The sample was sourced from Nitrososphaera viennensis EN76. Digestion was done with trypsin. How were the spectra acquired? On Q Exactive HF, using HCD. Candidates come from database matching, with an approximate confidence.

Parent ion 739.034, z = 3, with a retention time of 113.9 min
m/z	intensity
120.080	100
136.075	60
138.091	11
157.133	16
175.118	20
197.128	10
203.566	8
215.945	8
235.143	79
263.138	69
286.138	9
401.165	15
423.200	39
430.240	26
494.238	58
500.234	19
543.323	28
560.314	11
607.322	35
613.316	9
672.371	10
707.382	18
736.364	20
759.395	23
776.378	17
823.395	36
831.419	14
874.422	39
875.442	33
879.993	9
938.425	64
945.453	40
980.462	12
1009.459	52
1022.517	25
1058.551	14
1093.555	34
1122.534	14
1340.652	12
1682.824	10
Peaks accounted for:
120.080 → Imm-F
235.143 → a2
263.138 → b2
938.425 → y8
136.075 → Imm-Y
494.238 → y4
1009.459 → y9
874.422 → y8-CH4SO
423.200 → y3
823.395 → y7
607.322 → y5
1093.555 → b10
875.442 → b8
543.323 → y5-CH4SO
430.240 → y4-CH4SO
1022.517 → b9
759.395 → y7-CH4SO
175.118 → y1
736.364 → y6
776.378 → b7
401.165 → internal N[+0.9840]GID
1058.551 → y10-CH4SO
1122.534 → y10
1340.652 → y12
286.138 → internal IN[+0.9840]G
ID: VYIN[+0.9840]GIDVFALADSEIATM[+15.9949]R
Chance of being right: 0.90
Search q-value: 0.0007 | Observed mass: 2214.080 Da